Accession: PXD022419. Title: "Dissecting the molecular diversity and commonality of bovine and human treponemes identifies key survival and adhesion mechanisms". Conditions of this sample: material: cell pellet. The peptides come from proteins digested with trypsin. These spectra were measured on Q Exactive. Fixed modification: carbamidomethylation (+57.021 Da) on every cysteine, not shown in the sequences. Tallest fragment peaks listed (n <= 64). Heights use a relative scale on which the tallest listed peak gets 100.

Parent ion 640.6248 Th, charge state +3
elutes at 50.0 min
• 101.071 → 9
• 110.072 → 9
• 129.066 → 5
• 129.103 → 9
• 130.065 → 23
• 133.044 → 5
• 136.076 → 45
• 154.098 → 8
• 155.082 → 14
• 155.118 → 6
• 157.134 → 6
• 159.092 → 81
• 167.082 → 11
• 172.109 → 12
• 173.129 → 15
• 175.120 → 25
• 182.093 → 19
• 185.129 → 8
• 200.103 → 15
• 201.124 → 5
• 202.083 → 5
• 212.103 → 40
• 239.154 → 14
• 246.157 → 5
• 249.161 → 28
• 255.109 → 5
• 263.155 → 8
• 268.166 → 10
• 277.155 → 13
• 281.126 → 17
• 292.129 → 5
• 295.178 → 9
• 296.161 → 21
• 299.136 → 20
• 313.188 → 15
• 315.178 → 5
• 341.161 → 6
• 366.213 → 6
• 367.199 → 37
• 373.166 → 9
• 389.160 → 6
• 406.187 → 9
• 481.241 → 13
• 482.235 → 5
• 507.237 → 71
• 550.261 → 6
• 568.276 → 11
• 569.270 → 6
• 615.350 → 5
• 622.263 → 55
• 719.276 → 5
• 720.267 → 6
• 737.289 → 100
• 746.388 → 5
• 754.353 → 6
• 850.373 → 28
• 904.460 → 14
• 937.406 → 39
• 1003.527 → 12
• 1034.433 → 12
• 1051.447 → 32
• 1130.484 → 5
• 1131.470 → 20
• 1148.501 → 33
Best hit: QAIADSWPNSIDDTCAR [almost certain, 99%]
PTMs: only the fixed ones
Elemental formula: C79H122N24O30S
Calculated monoisotopic mass: 1918.8479 Da
Protein: NAD-dependent epimerase/dehydratase domain-containing protein (HMPREF9195_00877, A0AA87NRU9)
Residues: 273-289
Stretches of unproven order: Q1-A2, A4-W7
Matched peaks: 737.29: y6, 159.09: W immonium, 507.24: y4, 622.26: y5, 212.10: internal PN, 937.41: y8, 367.20: b4-NH3, 1148.50: y10, 1051.45: y9, 850.37: y7, 175.12: y1, 296.16: b3-NH3, 1131.47: y10-NH3, 299.14: internal PNS, 182.09: b2-H2O, 281.13: internal PNS-H2O, 200.10: b2, 313.19: b3, 173.13: internal SI-CO, 481.24: b5-H2O, 172.11: a2, 568.28: b6-H2O, 295.18: b3-H2O, 406.19: y3, 101.07: a1, 185.13: internal AI, 366.21: b4-H2O, 720.27: y6-NH3, 754.35: b7-H2O, 157.13: internal AI-CO, 389.16: y3-NH3, 202.08: internal NS, 133.04: C(cam) immonium, 246.16: y2, 201.12: internal SI, 1130.48: y10-H2O, 719.28: y6-H2O
Probably mixed in: YLVGTMIETPR (2+, m/z 640.34): 277.16: b2, 615.35: y5, 746.39: y6, 904.46: y8, 1003.53: y9